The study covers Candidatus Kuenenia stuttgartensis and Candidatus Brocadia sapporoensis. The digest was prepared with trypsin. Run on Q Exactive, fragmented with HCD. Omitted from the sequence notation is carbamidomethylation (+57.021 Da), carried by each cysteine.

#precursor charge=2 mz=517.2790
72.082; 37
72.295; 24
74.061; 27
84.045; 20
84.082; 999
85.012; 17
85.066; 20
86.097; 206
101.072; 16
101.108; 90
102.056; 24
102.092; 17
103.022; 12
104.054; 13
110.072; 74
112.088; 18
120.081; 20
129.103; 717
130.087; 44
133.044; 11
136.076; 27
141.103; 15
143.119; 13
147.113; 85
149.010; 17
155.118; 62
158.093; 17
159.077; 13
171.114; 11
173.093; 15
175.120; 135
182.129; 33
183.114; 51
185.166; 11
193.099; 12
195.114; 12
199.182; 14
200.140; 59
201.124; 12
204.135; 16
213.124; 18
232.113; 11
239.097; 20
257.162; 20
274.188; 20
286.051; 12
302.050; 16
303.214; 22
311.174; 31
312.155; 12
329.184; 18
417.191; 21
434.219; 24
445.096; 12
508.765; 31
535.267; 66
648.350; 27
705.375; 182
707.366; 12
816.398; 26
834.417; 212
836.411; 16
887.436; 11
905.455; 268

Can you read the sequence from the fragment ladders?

The neutral mass is 1032.543 Da for the 2+ precursor at m/z 517.2790.

In the y series, reading runs from the C-terminus and begins at water plus a proton (19.018):
y1 175.120: +156.102 = R
y2 274.188: +99.068 = V
y3 434.219: +160.031 = C(+57.02)
y4 535.267: +101.048 = T
y5 648.350: +113.083 = L/I
y6 705.375: +57.025 = G
y7 834.417: +129.042 = E
y8 905.455: +71.038 = A
Interval from the last y ion to the full peptide (MH+): 128.10 = K

b series, N-terminal residue first, counted from a proton (1.007):
b2 200.140: +199.133 = a gap that could be A + K
b3 329.184: +129.044 = E

The matching sequence is KAEGLTCVR, which has a calculated mass of 1032.539 Da. These steps cannot tell L from I.

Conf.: 99%
Fragment annotation: 175.120 is y1, 274.188 is y2, 434.219 is y3, 535.267 is y4, 648.350 is y5, 705.375 is y6, 834.417 is y7, 905.455 is y8, 200.140 is b2, 329.184 is b3, 158.093 is y1-NH3, 257.162 is y2-NH3, 417.191 is y3-NH3, 887.436 is y8-H2O, 182.129 is b2-H2O, 183.114 is b2-NH3, 311.174 is b3-H2O, 312.155 is b3-NH3, 101.108 is a1, 508.765 is precursor-NH3^2, 72.082 is immonium V, 74.061 is immonium T, 84.045 is immonium E-H2O, 84.082 is immonium K-NH3, 86.097 is immonium L/I, 102.056 is immonium E, 112.088 is immonium R-NH3, 133.044 is immonium C(cam)